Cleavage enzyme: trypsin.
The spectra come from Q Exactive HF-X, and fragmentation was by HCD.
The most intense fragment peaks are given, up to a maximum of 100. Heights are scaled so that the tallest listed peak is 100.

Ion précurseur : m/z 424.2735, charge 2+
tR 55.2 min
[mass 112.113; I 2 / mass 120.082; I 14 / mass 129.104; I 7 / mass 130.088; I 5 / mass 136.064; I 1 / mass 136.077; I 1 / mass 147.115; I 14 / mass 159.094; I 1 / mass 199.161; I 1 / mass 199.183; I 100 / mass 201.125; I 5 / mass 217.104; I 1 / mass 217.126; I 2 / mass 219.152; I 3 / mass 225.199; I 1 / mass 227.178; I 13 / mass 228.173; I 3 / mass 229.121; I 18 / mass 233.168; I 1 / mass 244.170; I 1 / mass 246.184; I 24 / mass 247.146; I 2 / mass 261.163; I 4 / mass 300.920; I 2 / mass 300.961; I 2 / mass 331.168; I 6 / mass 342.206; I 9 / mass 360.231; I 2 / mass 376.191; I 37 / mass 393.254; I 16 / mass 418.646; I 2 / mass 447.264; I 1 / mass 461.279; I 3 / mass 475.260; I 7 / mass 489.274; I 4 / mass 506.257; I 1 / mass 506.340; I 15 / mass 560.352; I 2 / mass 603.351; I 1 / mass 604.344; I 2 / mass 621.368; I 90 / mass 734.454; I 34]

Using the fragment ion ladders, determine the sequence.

At charge 2+, a precursor m/z of 424.2735 gives a neutral mass of 846.532 Da.

Beginning at water plus a proton (19.018), read the y ions from the C-terminus:
y1 147.115: +128.097 = K
y2 246.184: +99.069 = V
y3 393.254: +147.070 = F
y4 506.340: +113.086 = L/I
y5 621.368: +115.028 = D
y6 734.454: +113.086 = L/I
Delta mass, final y ion to intact peptide (MH+): 113.09 = L/I

From a start of one proton (1.007), the b ions read from the N-terminal end:
b2 227.178: +226.171 = possibly L/I + L/I
b3 342.206: +115.028 = D

The match is the peptide LIDLFVK. Its calculated mass is 846.521 Da. Note that the steps do not separate L from I.

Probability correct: 99%
Ions assigned: imm. F 120.082; y1-H2O 129.104; y1-NH3 130.088; y1 147.115; a2 199.183; internal-ID-CO 201.125; internal-FV-CO 219.152; b2 227.178; y2-H2O 228.173; internal-ID 229.121; internal-LF-CO 233.168; y2 246.184; internal-FV 247.146; internal-LF 261.163; b3 342.206; internal-LFV 360.231; internal-DLF 376.191; y3 393.254; internal-DLFV 475.260; internal-IDLF 489.274; y4 506.340; y5-H2O 603.351; y5-NH3 604.344; y5 621.368; y6 734.454